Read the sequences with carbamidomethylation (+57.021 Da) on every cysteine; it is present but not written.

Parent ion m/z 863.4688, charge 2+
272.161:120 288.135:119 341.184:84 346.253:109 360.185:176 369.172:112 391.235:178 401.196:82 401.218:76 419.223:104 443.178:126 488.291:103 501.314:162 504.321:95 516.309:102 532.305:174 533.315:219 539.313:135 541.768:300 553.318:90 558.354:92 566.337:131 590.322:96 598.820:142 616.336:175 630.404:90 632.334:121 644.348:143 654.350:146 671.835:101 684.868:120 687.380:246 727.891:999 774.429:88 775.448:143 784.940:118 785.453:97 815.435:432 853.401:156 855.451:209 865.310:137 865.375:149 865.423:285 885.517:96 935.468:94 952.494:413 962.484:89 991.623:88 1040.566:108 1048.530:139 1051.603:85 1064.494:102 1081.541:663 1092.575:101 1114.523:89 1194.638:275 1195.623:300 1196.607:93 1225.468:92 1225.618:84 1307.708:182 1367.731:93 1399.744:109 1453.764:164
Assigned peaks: 501.314 [y4]; 616.336 [y5]; 687.380 [y6]; 815.435 [y7]; 952.494 [y8]; 1081.541 [y9]; 1194.638 [y10]; 1307.708 [y11]; 654.350 [y11²⁺]; 727.891 [y12²⁺]; 272.161 [b3]; 419.223 [b4]; 532.305 [b5]; 774.429 [b7]; 1225.618 [b11]; 935.468 [y8-NH3]; 1064.494 [y9-NH3]; 401.218 [b4-H2O]; 1092.575 [b10-H2O]; 391.235 [a4]; 504.321 [a5]
Possible peptides: {"SALFLLEHQADINVR": "99%"}
Elemental formula: C77H124N22O23 | Calculated mass: 1724.9210 Da | Bonds covered: 9 of 14 | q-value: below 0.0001 | Protein: Rabankyrin-5 (ANKFY1, Q9P2R3) | Protein positions: 637-651 | Protein's organism: Homo sapiens | Neutral mass: 1724.923 Da

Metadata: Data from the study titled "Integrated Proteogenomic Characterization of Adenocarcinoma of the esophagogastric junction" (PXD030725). The sample derives from Homo sapiens. Recorded for this sample: material: esophagogastric junction tissue. Proteins were cut into peptides with trypsin. Run on autoflex.